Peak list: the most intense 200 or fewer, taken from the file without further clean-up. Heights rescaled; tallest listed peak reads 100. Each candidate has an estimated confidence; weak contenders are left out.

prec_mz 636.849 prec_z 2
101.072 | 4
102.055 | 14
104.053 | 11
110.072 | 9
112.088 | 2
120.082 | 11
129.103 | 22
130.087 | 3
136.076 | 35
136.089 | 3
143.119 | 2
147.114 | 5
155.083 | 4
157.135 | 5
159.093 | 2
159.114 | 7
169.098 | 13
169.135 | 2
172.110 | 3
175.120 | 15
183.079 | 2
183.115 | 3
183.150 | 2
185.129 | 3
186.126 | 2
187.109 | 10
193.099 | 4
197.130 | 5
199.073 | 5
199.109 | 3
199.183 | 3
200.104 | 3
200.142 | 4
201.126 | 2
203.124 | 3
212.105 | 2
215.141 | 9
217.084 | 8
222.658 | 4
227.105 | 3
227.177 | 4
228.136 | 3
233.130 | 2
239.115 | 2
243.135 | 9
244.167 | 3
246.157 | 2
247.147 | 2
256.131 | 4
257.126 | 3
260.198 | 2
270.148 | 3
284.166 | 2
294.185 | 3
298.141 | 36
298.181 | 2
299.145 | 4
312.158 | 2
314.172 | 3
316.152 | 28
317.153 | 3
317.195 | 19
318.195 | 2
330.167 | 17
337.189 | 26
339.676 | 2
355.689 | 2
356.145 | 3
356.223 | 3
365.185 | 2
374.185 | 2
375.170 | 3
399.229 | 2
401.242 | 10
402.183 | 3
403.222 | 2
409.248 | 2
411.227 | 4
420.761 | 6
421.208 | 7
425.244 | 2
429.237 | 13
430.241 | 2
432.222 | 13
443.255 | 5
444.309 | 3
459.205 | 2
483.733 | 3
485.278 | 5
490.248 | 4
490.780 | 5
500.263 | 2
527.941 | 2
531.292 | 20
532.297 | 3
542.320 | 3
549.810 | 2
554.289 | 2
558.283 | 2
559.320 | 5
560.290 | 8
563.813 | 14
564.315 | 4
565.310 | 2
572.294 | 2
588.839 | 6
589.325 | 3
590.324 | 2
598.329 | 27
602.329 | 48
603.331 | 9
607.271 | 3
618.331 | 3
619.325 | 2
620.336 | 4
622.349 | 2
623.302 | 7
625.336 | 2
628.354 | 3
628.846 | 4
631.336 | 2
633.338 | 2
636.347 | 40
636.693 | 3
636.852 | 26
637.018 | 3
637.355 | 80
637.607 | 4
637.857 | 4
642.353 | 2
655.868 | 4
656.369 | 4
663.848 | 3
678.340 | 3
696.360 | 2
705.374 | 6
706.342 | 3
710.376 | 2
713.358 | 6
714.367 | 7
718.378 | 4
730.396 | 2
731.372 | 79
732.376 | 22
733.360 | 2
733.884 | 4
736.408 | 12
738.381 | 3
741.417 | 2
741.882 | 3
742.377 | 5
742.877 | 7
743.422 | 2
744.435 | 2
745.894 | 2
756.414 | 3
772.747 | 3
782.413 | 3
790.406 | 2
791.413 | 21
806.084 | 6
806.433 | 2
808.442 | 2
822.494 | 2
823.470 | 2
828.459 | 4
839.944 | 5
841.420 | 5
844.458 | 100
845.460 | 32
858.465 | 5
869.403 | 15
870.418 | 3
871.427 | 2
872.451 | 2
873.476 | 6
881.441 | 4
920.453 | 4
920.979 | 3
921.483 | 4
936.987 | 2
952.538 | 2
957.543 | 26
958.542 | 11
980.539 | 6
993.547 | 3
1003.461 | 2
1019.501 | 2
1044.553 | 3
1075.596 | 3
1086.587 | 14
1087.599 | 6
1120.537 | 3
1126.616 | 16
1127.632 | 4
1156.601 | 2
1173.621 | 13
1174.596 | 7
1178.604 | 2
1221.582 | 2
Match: VSEILEAVDAAR [near certain, 99%]
PTMs: none | Intensity explained: 47% | Bond coverage: 11 of 11 | Protein's organism: Acididesulfobacillus acetoxydans | Stretches of unproven order: none
What each peak is: y8 at 844.458; y7 at 731.372; y6 at 602.329; b3-H2O at 298.141; y8+i at 845.460; b3 at 316.152; y9 at 957.543; prec²⁺ at 636.852; y7+i at 732.376; y5 at 531.292; y3 at 317.195; internal SEI at 330.167; y1 at 175.120; y10 at 1086.587; immonium E at 102.055; b4 at 429.237; b2-H2O at 169.098; y11 at 1173.621; y4 at 432.222; y9+i at 958.542; b2 at 187.109; a4 at 401.242; y6+i at 603.331; internal EI-CO at 215.141; internal EI at 243.135; internal SE at 217.084; a2 at 159.114; y7-H2O at 713.358; y10+i at 1087.599; internal SEIL at 443.255; internal SE-H2O at 199.073; b4-H2O at 411.227; internal IL at 227.177; b3-H2O+i at 299.145; internal IL-CO at 199.183; internal EIL at 356.223; b5 at 542.320; y5+i at 532.297; b3+i at 317.153; internal LEA at 314.172; y2 at 246.157; internal SEI-H2O at 312.158; y11-NH3 at 1156.601; b4+i at 430.241; immonium R-NH3 at 112.088; y3+i at 318.195

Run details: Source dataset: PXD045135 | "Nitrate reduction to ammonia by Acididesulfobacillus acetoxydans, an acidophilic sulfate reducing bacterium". The analysed material came from Acididesulfobacillus acetoxydans. Sample conditions: strain: DSM 29876; material: cells; medium: anoxic basal medium with glycerol and yeast extract; time: mid-exponential phase; treatment: sulfate as electron acceptor (20 mM sulfate). The proteins were cleaved with trypsin. The peptide ions were fragmented by HCD; the mass spectrometer was Orbitrap Exploris 480.